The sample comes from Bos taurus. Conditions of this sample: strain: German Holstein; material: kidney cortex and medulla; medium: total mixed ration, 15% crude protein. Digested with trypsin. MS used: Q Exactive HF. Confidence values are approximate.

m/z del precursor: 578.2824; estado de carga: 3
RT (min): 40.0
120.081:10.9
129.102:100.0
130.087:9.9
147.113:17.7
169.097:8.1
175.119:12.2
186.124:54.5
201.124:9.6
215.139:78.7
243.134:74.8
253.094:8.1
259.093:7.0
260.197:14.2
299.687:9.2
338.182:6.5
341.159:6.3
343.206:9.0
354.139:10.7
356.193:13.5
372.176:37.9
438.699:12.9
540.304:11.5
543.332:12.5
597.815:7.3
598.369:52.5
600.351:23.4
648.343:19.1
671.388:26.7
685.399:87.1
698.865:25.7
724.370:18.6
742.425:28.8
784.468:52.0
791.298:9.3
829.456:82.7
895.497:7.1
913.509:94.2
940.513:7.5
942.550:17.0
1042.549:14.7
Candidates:
  GKC[Trioxidation]TTDHISAAGPWLK	90%
Modified residues: trioxidation on C3; Molecular formula: C74H117N21O25S; Monoisotopic mass: 1731.8250 Da; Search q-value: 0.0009; From protein: Aconitate hydratase, mitochondrial (ACO2, P20004); Position in protein: 590-605; Precursor neutral mass: 1731.825 Da; Residues the ladder does not order: G1-K2, P13-W14
What each peak is: 129.102 (y_1-H2O), 130.087 (y_1-NH3), 147.113 (y_1), 169.097 (b_2-NH3), 186.124 (b_2), 260.197 (y_2), 338.182 (internal HIS), 341.159 (internal GPW), 354.139 (internal TDH), 540.304 (y_10²⁺), 543.332 (y_4), 597.815 (y_11²⁺), 600.351 (y_5), 648.343 (y_12²⁺), 671.388 (y_6), 698.865 (y_13²⁺), 742.425 (y_7), 791.298 (b_7), 829.456 (y_8), 942.550 (y_9)